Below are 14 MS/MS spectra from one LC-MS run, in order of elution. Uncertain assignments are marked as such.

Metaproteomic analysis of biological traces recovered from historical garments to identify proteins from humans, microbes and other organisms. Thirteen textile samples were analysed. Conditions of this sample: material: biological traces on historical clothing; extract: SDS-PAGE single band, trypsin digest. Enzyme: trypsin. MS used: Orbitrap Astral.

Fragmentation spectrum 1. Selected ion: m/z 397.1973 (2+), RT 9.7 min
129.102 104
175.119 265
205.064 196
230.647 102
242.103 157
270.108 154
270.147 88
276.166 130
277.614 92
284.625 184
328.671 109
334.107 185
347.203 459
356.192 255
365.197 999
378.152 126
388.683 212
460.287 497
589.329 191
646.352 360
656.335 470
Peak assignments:
mz,ion
175.119,y(1)
276.166,y(2)
347.203,y(3)
460.287,y(4)
230.647,y(4)++
589.329,y(5)
646.352,y(6)
205.064,b(2)
334.107,b(3)
270.108,b(3)-CH4SO
365.197,precursor-CH4SO++
388.683,precursor-NH3++
Sequence: M(ox)GELATR, probability 99%
Matched intensity: 70%
Bond coverage: 6 of 6
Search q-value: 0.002

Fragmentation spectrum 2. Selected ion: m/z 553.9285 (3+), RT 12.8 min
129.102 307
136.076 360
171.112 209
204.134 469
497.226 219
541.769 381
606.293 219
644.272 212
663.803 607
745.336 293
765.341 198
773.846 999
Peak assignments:
mz,ion
204.134,y(2)
541.769,y(10)++
606.293,y(11)++
663.803,y(12)++
745.336,y(13)++
497.226,y(13)+++
773.846,y(14)++
171.112,b(2)
129.102,y(1)-H2O
136.076,imm(Y)
Sequence: LGYDEVHNARGEDGK, probability 90%
Matched intensity: 91%
Bond coverage: 6 of 14
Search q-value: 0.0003

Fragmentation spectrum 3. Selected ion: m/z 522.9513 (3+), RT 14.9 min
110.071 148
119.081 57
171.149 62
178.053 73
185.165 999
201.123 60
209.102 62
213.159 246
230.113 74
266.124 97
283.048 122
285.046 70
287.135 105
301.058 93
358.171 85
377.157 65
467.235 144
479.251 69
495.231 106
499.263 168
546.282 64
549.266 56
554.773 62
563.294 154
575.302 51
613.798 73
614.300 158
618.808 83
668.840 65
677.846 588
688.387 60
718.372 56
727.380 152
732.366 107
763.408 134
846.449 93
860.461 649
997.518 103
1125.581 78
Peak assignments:
mz,ion
763.408,y(6)
860.461,y(7)
997.518,y(8)
499.263,y(8)++
1125.581,y(10)
563.294,y(10)++
677.846,y(12)++
727.380,y(13)++
213.159,b(2)
618.808,y(11)-NH3++
668.840,y(12)-H2O++
718.372,y(13)-H2O++
185.165,a(2)
201.123,int(VT)
209.102,int(AH)
230.113,int(TQ)
266.124,int(GAH)
287.135,int(TQG)
358.171,int(TQGA)
110.071,imm(H)
Sequence: LVTQGAHPSFRPEK, probability 90%
Matched intensity: 72%
Bond coverage: 6 of 13
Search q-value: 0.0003

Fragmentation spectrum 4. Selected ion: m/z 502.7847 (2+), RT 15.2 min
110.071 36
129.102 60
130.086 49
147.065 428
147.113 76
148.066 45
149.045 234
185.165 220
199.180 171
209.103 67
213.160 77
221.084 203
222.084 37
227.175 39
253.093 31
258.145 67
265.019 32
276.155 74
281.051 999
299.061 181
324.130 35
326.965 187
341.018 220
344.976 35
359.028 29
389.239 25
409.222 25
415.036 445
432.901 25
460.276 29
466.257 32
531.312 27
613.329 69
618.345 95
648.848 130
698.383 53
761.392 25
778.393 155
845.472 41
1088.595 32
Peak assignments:
mz,ion
147.113,y(1)
276.155,y(2)
778.393,y(8)
227.175,b(2)
129.102,y(1)-H2O
130.086,y(1)-NH3
258.145,y(2)-H2O
199.180,a(2)
Sequence: LIGTVSSAEK, probability 90%
Matched intensity: 14%
Bond coverage: 3 of 9
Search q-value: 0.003
Apparently also in the isolation window: IVAHDKNLSAAIEK/3 at m/z 503.62, with b(2) 213.160, y(3) 389.239, y(4) 460.276, y(5) 531.312, y(6) 618.345, y(8) 845.472, y(10) 1088.595

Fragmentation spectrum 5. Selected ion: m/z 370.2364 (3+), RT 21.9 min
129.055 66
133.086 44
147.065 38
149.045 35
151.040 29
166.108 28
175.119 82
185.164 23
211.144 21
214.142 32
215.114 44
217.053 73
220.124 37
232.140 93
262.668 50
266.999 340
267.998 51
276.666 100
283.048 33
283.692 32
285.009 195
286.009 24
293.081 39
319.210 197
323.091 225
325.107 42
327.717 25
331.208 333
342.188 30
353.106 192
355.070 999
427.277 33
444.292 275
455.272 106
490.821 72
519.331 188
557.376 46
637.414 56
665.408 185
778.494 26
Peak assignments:
mz,ion
175.119,y(1)
232.140,y(2)
331.208,y(3)
166.108,y(3)++
444.292,y(4)
557.376,y(5)
327.717,y(6)++
490.821,y(9)++
519.331,y(10)++
342.188,b(4)
455.272,b(5)
276.666,b(6)++
665.408,b(7)
778.494,b(8)
215.114,y(2)-NH3
427.277,a(5)
637.414,a(7)
211.144,int(IP)
Sequence: AGGRIPLIVGR, probability 99%
Matched intensity: 38%
Bond coverage: 9 of 10
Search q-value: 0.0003

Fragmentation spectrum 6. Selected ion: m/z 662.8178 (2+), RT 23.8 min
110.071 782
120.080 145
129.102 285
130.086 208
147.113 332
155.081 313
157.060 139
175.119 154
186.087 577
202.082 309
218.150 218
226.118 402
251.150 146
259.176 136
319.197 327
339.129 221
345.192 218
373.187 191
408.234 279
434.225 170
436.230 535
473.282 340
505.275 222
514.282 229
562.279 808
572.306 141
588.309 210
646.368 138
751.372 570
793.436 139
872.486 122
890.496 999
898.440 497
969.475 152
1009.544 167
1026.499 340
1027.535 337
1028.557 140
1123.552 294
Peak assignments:
mz,ion
175.119,y(1)
473.282,y(4)
588.309,y(5)
751.372,y(6)
898.440,y(7)
969.475,y(8)
1026.499,y(9)
1123.552,y(10)
562.279,y(10)++
202.082,b(2)
339.129,b(4)-NH3
226.118,int(PGA)
373.187,int(PGAF)
120.080,imm(F)
Sequence: SNPGAFYDALNR, probability 99%
Matched intensity: 39%
Bond coverage: 8 of 11
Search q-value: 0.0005

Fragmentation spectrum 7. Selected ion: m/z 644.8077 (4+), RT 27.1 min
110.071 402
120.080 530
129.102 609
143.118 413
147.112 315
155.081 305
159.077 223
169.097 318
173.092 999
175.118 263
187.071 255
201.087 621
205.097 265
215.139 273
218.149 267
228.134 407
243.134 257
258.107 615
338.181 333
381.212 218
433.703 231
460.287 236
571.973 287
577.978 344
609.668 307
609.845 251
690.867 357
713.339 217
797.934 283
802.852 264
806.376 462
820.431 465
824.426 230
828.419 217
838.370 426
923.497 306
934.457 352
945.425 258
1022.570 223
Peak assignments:
mz,ion
147.112,y(1)
218.149,y(2)
381.212,y(3)
802.852,y(14)++
838.370,y(15)++
201.087,b(2)
258.107,b(3)
129.102,y(1)-H2O
806.376,y(15)-CH4SO++
173.092,a(2)
228.134,int(GLG)
110.071,imm(H)
120.080,imm(F)
Sequence: AEGLGFLNVADSATHHEM(ox)ADLYAK, probability 90%
Matched intensity: 45%
Bond coverage: 7 of 23
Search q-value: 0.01

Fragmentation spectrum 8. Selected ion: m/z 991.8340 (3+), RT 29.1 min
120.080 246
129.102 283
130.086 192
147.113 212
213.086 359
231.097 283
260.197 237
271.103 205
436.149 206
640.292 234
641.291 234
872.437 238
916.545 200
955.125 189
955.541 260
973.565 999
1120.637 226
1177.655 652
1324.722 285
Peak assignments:
mz,ion
147.113,y(1)
260.197,y(2)
916.545,y(9)
973.565,y(10)
1120.637,y(11)
1177.655,y(12)
1324.722,y(13)
231.097,b(2)
129.102,y(1)-H2O
130.086,y(1)-NH3
213.086,b(2)-H2O
640.292,b(6)-H2O
436.149,int(M(ox)SNS)
120.080,imm(F)
Sequence: ETIENAKIDTVM(ox)SNSFGFGGTNATLVLK, probability 90%
Matched intensity: 80%
Bond coverage: 8 of 27
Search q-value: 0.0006

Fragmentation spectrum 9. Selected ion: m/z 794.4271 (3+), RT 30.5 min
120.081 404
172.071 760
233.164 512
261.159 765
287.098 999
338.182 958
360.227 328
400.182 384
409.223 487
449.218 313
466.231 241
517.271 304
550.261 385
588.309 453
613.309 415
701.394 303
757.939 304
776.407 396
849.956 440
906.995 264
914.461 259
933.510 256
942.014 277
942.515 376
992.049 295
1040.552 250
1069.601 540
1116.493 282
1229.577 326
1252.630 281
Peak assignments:
mz,ion
517.271,y(4)
588.309,y(5)
701.394,y(6)
1069.601,y(10)
849.956,y(16)++
942.014,y(18)++
172.071,b(2)
287.098,b(3)
400.182,b(4)
942.515,y(18)++ isotope
Sequence: NGDIVAIDGVEKTPATVLADLNR, probability 90%
Matched intensity: 39%
Bond coverage: 9 of 22
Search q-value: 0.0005

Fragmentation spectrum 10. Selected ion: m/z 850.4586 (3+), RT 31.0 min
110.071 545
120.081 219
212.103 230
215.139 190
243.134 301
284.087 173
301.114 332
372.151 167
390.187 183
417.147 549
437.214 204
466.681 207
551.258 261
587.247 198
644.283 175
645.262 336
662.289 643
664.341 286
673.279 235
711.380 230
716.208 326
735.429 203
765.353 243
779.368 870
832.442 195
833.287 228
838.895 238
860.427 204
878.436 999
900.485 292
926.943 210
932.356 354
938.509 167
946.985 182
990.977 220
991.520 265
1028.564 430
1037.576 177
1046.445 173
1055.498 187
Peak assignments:
mz,ion
832.442,y(8)
1028.564,y(10)
711.380,b(6)
938.509,b(9)
1037.576,b(10)
110.071,imm(H)
120.081,imm(F)
Sequence: HLAEFLIGGVAGQDLPVSEGAEVIK, probability 60%

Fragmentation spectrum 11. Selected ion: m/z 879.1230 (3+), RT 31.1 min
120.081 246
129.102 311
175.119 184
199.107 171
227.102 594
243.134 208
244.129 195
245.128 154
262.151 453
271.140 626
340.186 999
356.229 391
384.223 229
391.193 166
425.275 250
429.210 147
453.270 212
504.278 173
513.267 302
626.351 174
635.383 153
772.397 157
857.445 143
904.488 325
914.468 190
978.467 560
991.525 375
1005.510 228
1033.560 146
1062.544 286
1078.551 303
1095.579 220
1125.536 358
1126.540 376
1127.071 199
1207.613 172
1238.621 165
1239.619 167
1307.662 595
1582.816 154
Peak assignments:
mz,ion
175.119,y(1)
262.151,y(2)
391.193,y(3)
504.278,y(4)
978.467,y(9)
1125.536,y(10)
1238.621,y(11)
1005.510,y(18)++
271.140,b(3)
384.223,b(4)
513.267,b(5)
626.351,b(6)
244.129,y(4)-NH3++
857.445,y(8)-CH4SO
914.468,y(9)-CH4SO
129.102,a(2)
356.229,a(4)
429.210,int(ANDK)
120.081,imm(F)
1126.540,y(10) isotope
1239.619,y(11) isotope
Sequence: VGNIEIANDKPFVLFGGM(ox)NVLESR, probability 90%
Matched intensity: 50%
Bond coverage: 11 of 23
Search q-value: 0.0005

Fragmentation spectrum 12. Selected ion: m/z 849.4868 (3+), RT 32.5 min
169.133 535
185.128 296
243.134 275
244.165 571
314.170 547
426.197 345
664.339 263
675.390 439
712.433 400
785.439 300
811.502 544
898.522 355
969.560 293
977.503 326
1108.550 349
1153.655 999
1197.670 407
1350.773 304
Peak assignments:
mz,ion
244.165,y(2)
712.433,y(6)
811.502,y(7)
1153.655,y(11)
675.390,y(13)++
785.439,b(7)
898.522,b(8)
969.560,b(9)
1197.670,b(11)
185.128,int(LA)
243.134,int(LE)
314.170,int(ELA)
426.197,int(PVGGD)
Sequence: VKTDVLELAIDPVGGDIVQLNLPK, probability 90%
Matched intensity: 76%
Bond coverage: 8 of 23
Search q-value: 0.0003

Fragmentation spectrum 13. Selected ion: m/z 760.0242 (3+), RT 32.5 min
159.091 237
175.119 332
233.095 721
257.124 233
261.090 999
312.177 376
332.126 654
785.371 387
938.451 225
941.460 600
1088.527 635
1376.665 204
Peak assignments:
mz,ion
175.119,y(1)
312.177,y(2)
785.371,y(6)
941.460,y(8)
1088.527,y(9)
938.451,y(16)++
261.090,b(2)
332.126,b(3)
233.095,a(2)
257.124,int(GAQ)
159.091,imm(W)
Sequence: MEAAGAQLMTWFGVAC(cam)ELHR, probability 90%
Matched intensity: 96%
Bond coverage: 8 of 19
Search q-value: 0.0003

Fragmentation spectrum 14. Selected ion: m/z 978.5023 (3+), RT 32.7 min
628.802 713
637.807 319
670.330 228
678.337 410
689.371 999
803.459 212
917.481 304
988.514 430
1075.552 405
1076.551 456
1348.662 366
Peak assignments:
mz,ion
689.371,y(6)
917.481,y(8)
988.514,y(9)
1075.552,y(10)
1348.662,y(12)
637.807,b(12)++
628.802,b(12)-H2O++
678.337,b(13)-H2O++
1076.551,y(10) isotope
Sequence: KFNAQANDVANTVVLC(cam)ISADLPFAQAR, probability 60%